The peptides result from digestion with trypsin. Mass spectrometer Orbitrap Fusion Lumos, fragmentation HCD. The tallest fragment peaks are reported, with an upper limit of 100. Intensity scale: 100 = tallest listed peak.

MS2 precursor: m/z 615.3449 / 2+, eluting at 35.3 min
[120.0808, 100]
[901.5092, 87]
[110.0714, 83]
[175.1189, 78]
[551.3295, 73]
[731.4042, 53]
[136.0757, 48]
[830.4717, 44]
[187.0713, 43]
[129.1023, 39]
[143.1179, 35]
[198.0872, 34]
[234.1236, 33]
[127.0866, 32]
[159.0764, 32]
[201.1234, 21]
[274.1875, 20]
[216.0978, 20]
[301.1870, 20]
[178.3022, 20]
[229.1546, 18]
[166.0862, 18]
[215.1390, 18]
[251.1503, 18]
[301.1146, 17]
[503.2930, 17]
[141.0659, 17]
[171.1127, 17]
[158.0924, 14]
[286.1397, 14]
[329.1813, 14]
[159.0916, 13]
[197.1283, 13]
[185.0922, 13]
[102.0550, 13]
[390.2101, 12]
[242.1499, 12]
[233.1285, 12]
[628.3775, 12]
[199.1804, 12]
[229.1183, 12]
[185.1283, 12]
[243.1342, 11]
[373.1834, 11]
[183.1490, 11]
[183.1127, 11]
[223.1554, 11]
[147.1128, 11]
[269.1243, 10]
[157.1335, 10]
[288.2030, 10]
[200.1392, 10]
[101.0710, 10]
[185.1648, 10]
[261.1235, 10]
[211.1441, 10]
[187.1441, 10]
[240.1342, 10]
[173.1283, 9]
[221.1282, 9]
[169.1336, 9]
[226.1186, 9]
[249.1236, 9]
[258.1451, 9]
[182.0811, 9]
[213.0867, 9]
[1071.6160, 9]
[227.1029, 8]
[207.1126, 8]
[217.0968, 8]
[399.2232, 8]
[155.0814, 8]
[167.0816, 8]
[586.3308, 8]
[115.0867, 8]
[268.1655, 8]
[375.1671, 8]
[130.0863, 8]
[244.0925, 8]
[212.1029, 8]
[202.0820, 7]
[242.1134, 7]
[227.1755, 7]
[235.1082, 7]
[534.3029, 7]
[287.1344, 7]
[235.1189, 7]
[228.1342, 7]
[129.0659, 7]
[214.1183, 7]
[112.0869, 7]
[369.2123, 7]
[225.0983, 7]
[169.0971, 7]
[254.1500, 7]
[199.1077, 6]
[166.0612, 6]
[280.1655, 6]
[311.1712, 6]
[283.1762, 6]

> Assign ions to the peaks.
y1 +R = 175.1189, y3 +SQ = 390.2101, y4 +I = 503.2930, y6 +DI = 731.4042, y7 +V = 830.4717, y8 +A = 901.5092, y10 +GI = 1071.6160, b2 +AS = 159.0764, b3 +G = 216.0978, b4 +I = 329.1813, y1-NH3 = 158.0924, y3-NH3 = 373.1834, b2-H2O = 141.0659, b3-H2O = 198.0872, b4-H2O = 311.1712, a4 = 301.1870, internal SGI-H2O = 240.1342, internal GIA = 242.1499, internal SGI = 258.1451, internal AVD = 286.1397, internal IAVD = 399.2232, immonium Q = 101.0710, immonium R-NH3 = 112.0869

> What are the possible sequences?
ASGIAVDIISQR 99%

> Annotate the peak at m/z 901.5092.
m/z 901.5092 is y8: the last 8 residues (AVDIISQR), charge 1+.